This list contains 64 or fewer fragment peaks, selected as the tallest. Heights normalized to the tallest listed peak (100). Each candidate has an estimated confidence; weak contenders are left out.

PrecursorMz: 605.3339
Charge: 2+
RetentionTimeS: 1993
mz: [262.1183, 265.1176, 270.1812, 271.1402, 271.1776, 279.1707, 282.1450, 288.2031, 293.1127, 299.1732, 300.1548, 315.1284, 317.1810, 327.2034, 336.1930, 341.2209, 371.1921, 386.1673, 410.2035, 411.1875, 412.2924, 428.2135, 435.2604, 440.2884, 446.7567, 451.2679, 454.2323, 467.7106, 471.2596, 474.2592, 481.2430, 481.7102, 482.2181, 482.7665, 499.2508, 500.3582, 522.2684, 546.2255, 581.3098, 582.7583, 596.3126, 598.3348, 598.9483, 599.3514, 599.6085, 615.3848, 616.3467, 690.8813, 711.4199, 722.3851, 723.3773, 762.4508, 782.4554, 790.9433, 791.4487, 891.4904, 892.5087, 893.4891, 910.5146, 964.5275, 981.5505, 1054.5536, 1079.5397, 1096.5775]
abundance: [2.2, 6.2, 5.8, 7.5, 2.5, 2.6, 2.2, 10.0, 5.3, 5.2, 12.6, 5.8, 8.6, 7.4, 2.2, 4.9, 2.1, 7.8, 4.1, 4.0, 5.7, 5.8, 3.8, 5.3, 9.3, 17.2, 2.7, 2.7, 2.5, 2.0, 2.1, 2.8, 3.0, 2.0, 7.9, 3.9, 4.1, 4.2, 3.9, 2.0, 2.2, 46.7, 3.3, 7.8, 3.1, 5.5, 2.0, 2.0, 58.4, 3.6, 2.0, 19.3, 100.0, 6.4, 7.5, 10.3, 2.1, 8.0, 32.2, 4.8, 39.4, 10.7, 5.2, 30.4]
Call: LDAQALFYLR 0.99
Modified residues: none | Elemental formula: C57H88N14O15 | Theoretical neutral mass: 1208.6554 Da | Cleavages seen: 8 of 9 | Source protein: FeS assembly protein SufD (sufD, Q1DD58) | Location: 385-394 | Protein's organism: Myxococcus xanthus | Order not shown by the fragments: L9-R10
Peak annotations:
288.2031,y2
451.2679,y3
598.3348,y4
711.4199,y5
782.4554,y6
910.5146,y7
981.5505,y8
1096.5775,y9
300.1548,b3
428.2135,b4
499.2508,b5
271.1776,y2-NH3
581.3098,y4-NH3
893.4891,y7-NH3
964.5275,y8-NH3
482.7665,y8-NH3^2
282.1450,b3-H2O
410.2035,b4-H2O
411.1875,b4-NH3
481.2430,b5-H2O
471.2596,a5
271.1402,internal-AQA
315.1284,internal-DAQ
386.1673,internal-DAQA

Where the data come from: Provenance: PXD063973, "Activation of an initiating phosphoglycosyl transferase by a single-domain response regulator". The sample material stems from Myxococcus xanthus DK 1622. Experimental condition: strain: DK1622 background; material: cells. Proteins were digested with trypsin. MS instrument: Orbitrap Exploris 480 | fragmentation: HCD.